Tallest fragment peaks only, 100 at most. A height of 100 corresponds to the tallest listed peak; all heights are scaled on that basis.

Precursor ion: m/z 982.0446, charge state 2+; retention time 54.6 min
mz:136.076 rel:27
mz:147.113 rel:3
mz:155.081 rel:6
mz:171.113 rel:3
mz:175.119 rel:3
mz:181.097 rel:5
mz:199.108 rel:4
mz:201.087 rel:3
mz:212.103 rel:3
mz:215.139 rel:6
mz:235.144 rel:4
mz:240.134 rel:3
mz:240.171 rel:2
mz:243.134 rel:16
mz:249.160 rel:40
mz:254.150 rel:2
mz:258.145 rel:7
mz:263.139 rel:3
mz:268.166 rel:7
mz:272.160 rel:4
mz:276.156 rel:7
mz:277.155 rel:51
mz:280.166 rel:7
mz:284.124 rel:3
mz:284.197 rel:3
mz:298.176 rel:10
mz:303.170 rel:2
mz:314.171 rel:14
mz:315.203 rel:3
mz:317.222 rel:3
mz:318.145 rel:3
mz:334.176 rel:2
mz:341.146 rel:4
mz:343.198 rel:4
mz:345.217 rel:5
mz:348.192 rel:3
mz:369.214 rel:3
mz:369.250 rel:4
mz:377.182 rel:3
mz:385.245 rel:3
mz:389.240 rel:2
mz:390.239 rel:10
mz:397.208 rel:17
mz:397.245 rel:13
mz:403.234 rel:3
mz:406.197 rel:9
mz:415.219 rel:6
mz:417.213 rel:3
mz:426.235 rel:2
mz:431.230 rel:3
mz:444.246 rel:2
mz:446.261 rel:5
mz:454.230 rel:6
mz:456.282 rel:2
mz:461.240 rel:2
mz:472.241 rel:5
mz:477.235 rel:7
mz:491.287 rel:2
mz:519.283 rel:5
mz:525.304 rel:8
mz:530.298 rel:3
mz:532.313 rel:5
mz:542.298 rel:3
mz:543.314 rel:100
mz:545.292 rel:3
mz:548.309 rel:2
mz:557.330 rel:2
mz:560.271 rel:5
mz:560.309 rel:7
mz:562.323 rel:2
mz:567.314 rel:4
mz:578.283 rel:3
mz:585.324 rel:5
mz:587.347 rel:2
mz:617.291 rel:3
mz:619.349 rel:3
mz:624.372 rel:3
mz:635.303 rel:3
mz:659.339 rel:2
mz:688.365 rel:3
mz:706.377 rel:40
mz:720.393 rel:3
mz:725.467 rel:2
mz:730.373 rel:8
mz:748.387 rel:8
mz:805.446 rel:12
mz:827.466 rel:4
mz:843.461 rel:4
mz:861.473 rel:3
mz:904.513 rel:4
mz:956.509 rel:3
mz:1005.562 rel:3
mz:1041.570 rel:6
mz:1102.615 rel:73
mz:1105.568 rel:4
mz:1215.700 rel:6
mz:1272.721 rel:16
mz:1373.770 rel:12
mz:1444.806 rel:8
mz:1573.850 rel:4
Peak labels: no assignments
Sequence: unidentified
Observed mass: 1962.075 Da

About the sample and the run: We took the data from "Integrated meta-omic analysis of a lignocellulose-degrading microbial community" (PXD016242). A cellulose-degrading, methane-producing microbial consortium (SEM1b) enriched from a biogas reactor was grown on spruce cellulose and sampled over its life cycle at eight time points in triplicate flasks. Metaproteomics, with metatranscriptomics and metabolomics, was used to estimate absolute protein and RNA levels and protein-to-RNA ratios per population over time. The sample: organism: SEM1b microbial consortium (Ruminiclostridium thermocellum, Coprothermobacter proteolyticus, Methanothermobacter thermautotrophicus and others); material: cells from culture; medium: spruce cellulose medium; time: 23 h. The proteins had been digested by trypsin. Instrument and fragmentation method: Q Exactive, HCD.